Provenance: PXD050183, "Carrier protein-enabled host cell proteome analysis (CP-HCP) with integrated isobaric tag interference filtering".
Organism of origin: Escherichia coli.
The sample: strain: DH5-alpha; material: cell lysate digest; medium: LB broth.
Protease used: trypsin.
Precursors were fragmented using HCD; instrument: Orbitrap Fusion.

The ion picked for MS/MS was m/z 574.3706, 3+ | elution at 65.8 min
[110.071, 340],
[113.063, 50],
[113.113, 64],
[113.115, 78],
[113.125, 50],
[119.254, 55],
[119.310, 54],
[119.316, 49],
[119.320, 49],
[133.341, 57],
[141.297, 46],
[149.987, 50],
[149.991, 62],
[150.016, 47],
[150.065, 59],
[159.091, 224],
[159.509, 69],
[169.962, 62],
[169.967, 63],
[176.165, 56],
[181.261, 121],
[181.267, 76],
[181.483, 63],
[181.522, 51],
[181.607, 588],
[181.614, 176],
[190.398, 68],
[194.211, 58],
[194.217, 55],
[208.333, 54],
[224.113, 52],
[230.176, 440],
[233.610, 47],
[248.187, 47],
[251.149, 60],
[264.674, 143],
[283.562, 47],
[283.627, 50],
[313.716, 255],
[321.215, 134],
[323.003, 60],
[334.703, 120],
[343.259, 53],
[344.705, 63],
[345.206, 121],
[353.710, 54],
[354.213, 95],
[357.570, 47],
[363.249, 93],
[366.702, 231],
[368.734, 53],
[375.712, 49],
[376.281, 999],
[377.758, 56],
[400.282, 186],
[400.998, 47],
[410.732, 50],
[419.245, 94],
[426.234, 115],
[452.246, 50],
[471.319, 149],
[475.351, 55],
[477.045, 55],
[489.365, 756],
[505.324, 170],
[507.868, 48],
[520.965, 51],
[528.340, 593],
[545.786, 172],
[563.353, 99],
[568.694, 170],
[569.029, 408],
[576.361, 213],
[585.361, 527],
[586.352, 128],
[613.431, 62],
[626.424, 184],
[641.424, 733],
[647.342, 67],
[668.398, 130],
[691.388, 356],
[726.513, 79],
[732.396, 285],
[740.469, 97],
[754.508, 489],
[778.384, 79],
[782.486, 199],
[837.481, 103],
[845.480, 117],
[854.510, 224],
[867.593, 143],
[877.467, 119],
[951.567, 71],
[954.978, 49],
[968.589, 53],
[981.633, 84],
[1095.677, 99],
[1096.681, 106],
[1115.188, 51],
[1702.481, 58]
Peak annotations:
y1 +K(tmt)	376.281
y2 +L	489.365
y3 +H	626.424
y3++	313.716
y4 +N	740.469
y5 +N	854.510
b2 +(tmt)-GL	400.282
b3 +Q	528.340
b4 +L	641.424
b5 +L	754.508
b6 +I	867.593
b7 +N	981.633
b8 +N	1095.677
y5-NH3	837.481
y5-NH3++	419.245
a4	613.431
a5	726.513
precursor-NH3+++	568.694
H immonium	110.071
b8 iso1	1096.681
Assignment: (tmt)-GLQLLINNHLK(tmt)
Reliability: confident, 99%
PTMs: a TMT 6/10/11-plex tag on the N-terminus and a TMT 6/10/11-plex tag on K11 | Molecular formula: C73[13C]8H139N19[15N]2O19 | Mass error: +7.8 ppm | Share of listed intensity explained: 40% | Cleavages seen: 9 of 10 | From protein: Phosphotransferase RcsD (rcsD, P39838) | Residues: 548-558 | Protein's organism: Escherichia coli